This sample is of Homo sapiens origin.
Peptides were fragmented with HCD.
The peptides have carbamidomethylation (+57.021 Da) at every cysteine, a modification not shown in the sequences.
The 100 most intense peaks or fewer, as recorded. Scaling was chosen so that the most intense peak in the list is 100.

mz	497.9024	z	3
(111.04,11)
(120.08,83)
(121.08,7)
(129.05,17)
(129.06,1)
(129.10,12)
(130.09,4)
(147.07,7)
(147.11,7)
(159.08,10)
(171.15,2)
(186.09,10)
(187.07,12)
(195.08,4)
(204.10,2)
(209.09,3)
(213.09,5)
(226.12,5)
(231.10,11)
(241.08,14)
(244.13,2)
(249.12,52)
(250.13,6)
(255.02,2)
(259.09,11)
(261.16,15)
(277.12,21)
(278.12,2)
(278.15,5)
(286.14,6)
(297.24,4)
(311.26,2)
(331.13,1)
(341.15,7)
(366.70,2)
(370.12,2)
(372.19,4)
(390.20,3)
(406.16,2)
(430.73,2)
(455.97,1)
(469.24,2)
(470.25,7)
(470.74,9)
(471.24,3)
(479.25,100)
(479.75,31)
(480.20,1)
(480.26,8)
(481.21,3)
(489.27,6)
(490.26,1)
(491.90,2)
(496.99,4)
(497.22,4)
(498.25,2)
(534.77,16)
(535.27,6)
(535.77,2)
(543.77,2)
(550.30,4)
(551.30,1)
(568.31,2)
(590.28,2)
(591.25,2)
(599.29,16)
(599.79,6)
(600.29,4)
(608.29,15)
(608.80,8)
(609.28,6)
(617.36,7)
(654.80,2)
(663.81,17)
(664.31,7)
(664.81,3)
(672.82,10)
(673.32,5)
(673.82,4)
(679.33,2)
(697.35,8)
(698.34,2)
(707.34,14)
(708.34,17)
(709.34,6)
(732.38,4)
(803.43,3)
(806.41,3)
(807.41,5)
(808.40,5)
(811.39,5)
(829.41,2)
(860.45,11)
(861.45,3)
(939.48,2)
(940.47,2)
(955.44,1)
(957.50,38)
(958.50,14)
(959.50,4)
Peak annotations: 120.08 -> immonium F | 121.08 -> immonium F isotope | 129.10 -> y1-H2O | 130.09 -> y1-NH3 | 147.11 -> y1 | 159.08 -> int. AD-CO | 187.07 -> int. AD | 226.12 -> int. PGA | 231.10 -> int. EE-CO | 241.08 -> int. EE-H2O | 244.13 -> y2-NH3 | 249.12 -> a2 | 250.13 -> a2 isotope | 259.09 -> int. EE | 261.16 -> y2 | 277.12 -> b2 | 278.12 -> b2 isotope | 341.15 -> int. PGAD | 366.70 -> y6++ | 372.19 -> y3-H2O | 390.20 -> y3 | 406.16 -> b3 | 430.73 -> y8++ | 469.24 -> int. PGADK | 470.25 -> y9-H2O++ | 470.74 -> y9-NH3++ | 471.24 -> y9-NH3++ isotope | 479.25 -> y9++ | 479.75 -> y9++ isotope | 489.27 -> y4 | 491.90 -> p-H2O+++ | 534.77 -> y10-H2O++ | 535.27 -> y10-H2O++ isotope | 543.77 -> y10++ | 568.31 -> int. PGADKV | 599.29 -> y11-H2O++ | 599.79 -> y11-H2O++ isotope | 600.29 -> y11-H2O++ 2nd isotope | 608.29 -> y11++ | 617.36 -> y5 | 663.81 -> y12-H2O++ | 664.31 -> y12-H2O++ isotope | 664.81 -> y12-H2O++ 2nd isotope | 672.82 -> y12++ | 673.32 -> y12++ isotope | 673.82 -> y12++ 2nd isotope | 732.38 -> y6 | 803.43 -> y7 | 860.45 -> y8 | 861.45 -> y8 isotope | 939.48 -> y9-H2O | 940.47 -> y9-NH3 | 957.50 -> y9 | 958.50 -> y9 isotope | 959.50 -> y9 2nd isotope
Best hit: FEEEPGADKVENK
Assignment confidence: almost certain, 99%
Modified residues: none | Chemical formula: C64H98N16O25 | Calculated monoisotopic mass: 1490.6889 Da | Backbone bonds with an ion: 12 of 12 | Taxon: Homo sapiens